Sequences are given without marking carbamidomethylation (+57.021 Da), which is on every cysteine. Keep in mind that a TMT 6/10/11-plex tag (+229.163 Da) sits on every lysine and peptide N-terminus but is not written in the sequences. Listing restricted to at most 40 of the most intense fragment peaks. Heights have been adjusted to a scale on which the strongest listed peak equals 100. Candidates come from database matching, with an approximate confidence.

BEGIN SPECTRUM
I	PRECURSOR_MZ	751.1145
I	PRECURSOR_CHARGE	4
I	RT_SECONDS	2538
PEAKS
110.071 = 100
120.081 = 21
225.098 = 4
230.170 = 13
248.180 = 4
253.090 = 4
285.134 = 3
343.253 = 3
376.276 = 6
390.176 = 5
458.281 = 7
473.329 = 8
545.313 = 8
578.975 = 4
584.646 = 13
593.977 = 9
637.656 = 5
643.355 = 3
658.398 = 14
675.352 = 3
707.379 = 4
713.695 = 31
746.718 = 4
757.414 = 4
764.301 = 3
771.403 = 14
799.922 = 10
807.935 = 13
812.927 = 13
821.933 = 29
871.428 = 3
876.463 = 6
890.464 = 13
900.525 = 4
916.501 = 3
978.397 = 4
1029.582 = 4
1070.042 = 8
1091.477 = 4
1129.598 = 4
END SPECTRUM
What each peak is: 390.176: y3 +HFS, 764.301: y6 +MQD, 978.397: y8 +DV, 1091.477: y9 +L, 343.253: b1 +I, 458.281: b2 +D, 545.313: b3 +S, 658.398: b4 +L, 900.525: b6 +LE, 1129.598: b8 +ND, 643.355: b9^2+ +R, 707.379: b10^2+ +Q, 771.403: b11^2+ +Q, 821.933: b12^2+ +T, 890.464: b13^2+ +H, 593.977: b13^3+, 637.656: b14^3+ +M, 675.352: b15^3+ +L, 1070.042: b16^2+ +D, 713.695: b16^3+, 746.718: b17^3+ +V, 871.428: b20^3+ +MQD, 812.927: b12-H2O^2+, 285.134: internal-HF, 110.071: imm. H, 120.081: imm. F, 230.170: intact tag
Peptide call: IDSLLENDRQQTHMLDVMQDHFS (0.99)
Formula: C124[13C]4H202N35[15N]O43S2 | Calculated monoisotopic mass: 3000.4272 Da | Precursor error: +0.5 ppm | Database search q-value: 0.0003 | Protein match: Clusterin (CLU, P10909) | Organism: Homo sapiens | Measured neutral mass: 3000.429 Da

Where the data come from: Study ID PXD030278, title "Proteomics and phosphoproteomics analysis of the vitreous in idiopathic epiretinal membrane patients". This one is from Homo sapiens. Sample conditions: material: vitreous humor. The proteins were cleaved with trypsin. Spectra from Orbitrap Exploris 480, fragmentation method HCD.